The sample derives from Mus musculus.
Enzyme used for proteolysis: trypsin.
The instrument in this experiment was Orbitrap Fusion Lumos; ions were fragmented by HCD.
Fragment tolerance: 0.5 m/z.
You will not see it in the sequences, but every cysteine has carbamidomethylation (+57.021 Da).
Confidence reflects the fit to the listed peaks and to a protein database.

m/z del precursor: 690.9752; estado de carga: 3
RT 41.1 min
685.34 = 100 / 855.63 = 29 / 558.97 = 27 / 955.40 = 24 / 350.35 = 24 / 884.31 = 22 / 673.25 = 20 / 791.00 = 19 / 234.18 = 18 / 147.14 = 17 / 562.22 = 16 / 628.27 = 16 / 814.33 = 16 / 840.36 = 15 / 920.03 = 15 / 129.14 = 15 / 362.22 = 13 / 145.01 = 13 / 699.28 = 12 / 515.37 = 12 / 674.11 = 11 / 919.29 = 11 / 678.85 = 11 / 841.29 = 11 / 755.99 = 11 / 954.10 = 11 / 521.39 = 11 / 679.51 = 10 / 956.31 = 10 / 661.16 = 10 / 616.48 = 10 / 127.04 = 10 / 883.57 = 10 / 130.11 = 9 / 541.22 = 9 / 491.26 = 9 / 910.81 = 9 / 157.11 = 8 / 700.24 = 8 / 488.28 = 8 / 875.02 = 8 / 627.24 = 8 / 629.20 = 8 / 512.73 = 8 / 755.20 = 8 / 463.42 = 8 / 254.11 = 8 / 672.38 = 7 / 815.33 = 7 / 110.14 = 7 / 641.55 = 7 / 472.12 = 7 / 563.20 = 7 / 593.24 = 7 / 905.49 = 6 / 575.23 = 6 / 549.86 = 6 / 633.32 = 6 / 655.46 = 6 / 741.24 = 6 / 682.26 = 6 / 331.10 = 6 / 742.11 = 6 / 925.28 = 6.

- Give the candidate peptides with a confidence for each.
  #1 RPWTSPDDSSQDHAEGASK (confidence 0.99)

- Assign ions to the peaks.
  110.14: imm H
129.14: a1 or y1-H2O
147.14: y1
234.18: y2
254.11: b2
350.35: y7^2
362.22: y4
491.26: y5
512.73: b9-H2O^2
515.37: y10^2
541.22: b4
549.86: y11-H2O^2
558.97: y11^2
562.22: y6
563.20: y6 isotope
616.48: y12^2
628.27: b5
682.26: y7-NH3
685.34: precursor-H2O^3
699.28: y7
755.20: b13^2
791.00: b14^2
814.33: y8
815.33: y8 isotope
840.36: b7
855.63: b15^2
875.02: b16-H2O^2
884.31: b16^2
919.29: b17^2
954.10: b18-H2O^2
955.40: b8
956.31: b8 isotope

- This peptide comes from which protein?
  SPOC domain-containing protein 1 (Spocd1, B1ASB6), residues 295 to 313.

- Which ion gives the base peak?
  The peak at m/z 685.34 is assigned to precursor-H2O^3, which represents the whole peptide after loss of water.

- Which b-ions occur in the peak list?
  b2, b4, b5, b7, b8, b13, b14, b15, b16 and b17.

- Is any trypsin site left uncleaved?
  No, none.